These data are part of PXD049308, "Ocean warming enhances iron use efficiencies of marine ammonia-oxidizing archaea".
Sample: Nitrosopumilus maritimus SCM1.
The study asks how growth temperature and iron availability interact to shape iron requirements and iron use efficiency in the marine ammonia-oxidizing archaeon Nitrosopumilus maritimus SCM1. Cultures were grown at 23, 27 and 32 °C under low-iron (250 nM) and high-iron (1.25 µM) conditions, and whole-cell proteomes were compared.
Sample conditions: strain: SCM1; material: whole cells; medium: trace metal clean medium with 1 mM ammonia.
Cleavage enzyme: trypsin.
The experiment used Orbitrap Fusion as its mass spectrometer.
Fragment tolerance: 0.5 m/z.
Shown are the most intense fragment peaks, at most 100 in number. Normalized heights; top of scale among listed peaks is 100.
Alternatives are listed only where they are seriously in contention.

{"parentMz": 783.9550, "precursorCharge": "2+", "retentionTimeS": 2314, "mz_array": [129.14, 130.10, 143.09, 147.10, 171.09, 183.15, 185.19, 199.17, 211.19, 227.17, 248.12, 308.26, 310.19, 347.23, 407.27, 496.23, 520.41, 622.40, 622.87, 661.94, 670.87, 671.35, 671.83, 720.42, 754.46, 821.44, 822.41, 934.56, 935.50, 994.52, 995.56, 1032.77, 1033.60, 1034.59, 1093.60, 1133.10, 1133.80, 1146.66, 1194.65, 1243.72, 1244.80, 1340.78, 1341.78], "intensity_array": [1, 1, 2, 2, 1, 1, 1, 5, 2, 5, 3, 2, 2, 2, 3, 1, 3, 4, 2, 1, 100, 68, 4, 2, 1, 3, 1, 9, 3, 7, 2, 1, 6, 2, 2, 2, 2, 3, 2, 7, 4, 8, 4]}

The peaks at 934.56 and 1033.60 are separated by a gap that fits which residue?
That is a gap of 99.04, so it matches valine (V) (residue mass 99.07).

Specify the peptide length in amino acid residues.
Residues: 14.

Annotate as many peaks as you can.
  129.14 y1-H2O
  199.17 a2
  227.17 b2
  248.12 y2
  347.23 y3
  622.40 y11 2+
  670.87 y12 2+
  720.42 y6
  821.44 y7
  822.41 y7 iso1
  934.56 y8
  935.50 y8 iso1
  1033.60 y9
  1034.59 y9 iso1
  1146.66 y10
  1243.72 y11
  1244.80 y11 iso1
  1340.78 y12
  1341.78 y12 iso1

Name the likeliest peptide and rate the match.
{"ILPPLVITEEDVTK": "99%"}

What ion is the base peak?
m/z 670.87 is assigned as y12 2+, that is, the last 12 residues (PPLVITEEDVTK), charge 2+.

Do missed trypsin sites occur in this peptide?
No missed cleavages.